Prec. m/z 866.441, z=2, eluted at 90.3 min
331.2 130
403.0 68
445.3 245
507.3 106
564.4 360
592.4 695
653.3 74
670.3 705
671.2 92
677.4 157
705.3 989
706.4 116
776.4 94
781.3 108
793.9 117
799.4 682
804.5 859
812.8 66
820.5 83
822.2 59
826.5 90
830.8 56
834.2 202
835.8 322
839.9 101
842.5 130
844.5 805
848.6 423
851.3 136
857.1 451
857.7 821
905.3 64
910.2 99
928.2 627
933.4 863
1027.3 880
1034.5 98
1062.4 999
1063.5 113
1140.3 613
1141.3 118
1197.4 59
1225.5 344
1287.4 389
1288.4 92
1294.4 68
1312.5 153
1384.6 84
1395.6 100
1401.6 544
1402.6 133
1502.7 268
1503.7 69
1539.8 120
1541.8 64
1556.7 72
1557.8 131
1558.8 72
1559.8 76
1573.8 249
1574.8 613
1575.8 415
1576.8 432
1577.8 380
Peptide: (+229.16)-TNFLVEEYSTSGR - 0.99
Modified residues: a TMT 6/10/11-plex tag on the N-terminus
Elemental formula: C73[13C]4H119N18[15N]O26
Share of listed intensity explained: 69%
Source protein: Sestrin-3 (SESN3, P58005)
Protein's organism: Homo sapiens
Observed mass: 1730.867 Da
Order not shown by the fragments: T10-G12
Identified fragments: b1 = 331.2, y4-NH3 = 403.0, b2 = 445.3, y5 = 507.3, a3 = 564.4, b3 = 592.4, y6-NH3 = 653.3, y6 = 670.3, y6 M+1 = 671.2, a4 = 677.4, b4 = 705.3, b4 M+1 = 706.4, a5 = 776.4, y7-H2O = 781.3, y7 = 799.4, b5 = 804.5, p-H2O^2 = 857.7, y8-H2O = 910.2, y8 = 928.2, b6 = 933.4, y9 = 1027.3, a7 = 1034.5, b7 = 1062.4, b7 M+1 = 1063.5, y10 = 1140.3, y10 M+1 = 1141.3, b8 = 1225.5, y11 = 1287.4, y11 M+1 = 1288.4, b9-H2O = 1294.4, b9 = 1312.5, y12-NH3 = 1384.6, b10-H2O = 1395.6, y12 = 1401.6, y12 M+1 = 1402.6, b12-H2O = 1539.8, b12 = 1557.8, b12 M+1 = 1558.8

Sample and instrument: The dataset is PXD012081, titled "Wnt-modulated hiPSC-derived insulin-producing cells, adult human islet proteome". Sample species: Homo sapiens. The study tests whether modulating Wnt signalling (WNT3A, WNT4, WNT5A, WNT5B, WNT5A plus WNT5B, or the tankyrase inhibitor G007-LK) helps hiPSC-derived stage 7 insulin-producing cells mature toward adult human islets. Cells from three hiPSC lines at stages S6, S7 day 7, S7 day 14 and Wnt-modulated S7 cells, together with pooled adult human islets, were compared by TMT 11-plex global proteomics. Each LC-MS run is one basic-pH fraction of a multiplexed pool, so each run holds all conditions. Sample conditions: run type: fraction series; material: hiPSC-derived pancreatic endocrine cells and adult pancreatic islets (mixed in TMT pool); extract: basic pH reversed-phase peptide fraction. The digesting enzyme was trypsin. Fragmentation by CID; spectra measured on Orbitrap Fusion. Fragments were measured at unit resolution, so match them within 0.5 m/z.